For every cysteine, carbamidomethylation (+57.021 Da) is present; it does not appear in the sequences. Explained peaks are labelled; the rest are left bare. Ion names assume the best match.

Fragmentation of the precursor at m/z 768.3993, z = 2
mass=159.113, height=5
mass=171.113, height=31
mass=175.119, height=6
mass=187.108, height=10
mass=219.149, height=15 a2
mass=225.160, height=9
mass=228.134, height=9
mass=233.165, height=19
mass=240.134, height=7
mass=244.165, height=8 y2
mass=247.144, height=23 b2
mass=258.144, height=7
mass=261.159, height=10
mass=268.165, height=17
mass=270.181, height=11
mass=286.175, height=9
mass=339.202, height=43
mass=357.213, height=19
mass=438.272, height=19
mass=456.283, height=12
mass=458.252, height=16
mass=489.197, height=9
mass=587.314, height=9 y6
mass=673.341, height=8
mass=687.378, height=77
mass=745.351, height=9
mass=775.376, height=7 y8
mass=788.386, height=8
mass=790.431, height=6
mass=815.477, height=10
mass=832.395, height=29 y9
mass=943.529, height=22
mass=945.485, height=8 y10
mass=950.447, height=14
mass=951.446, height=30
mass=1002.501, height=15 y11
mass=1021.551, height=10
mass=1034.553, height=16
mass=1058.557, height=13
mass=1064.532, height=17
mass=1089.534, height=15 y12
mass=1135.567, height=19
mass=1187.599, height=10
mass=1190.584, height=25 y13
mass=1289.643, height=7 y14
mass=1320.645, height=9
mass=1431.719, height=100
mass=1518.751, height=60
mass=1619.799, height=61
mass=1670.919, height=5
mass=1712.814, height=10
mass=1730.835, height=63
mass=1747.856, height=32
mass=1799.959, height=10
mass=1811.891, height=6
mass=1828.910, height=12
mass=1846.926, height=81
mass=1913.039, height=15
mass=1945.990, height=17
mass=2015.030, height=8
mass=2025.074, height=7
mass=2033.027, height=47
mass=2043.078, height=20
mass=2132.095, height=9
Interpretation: VFVTSGLGGMSGAQPK - 90%
Modifications: none
Theoretical neutral mass: 1534.7814 Da
Protein match: Urocanate hydratase (NEMVEDRAFT_v1g239590, A7RNH9)
Position in protein: 243-258
Taxon: Nematostella vectensis
Precursor neutral mass: 1534.784 Da
Order not shown by the fragments: V1-F2, G9-M10, S11-Q14, P15-K16

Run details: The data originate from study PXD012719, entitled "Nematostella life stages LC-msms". The analysed material came from Nematostella vectensis. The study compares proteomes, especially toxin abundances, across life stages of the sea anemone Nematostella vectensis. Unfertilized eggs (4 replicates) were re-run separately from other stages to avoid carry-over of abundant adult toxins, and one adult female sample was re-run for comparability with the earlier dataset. Peptides were generated by digestion with trypsin. Mass spectrometer used: Q Exactive. These are deconvoluted peaks, so an ion of higher charge, the precursor included, can appear at its 1+ m/z.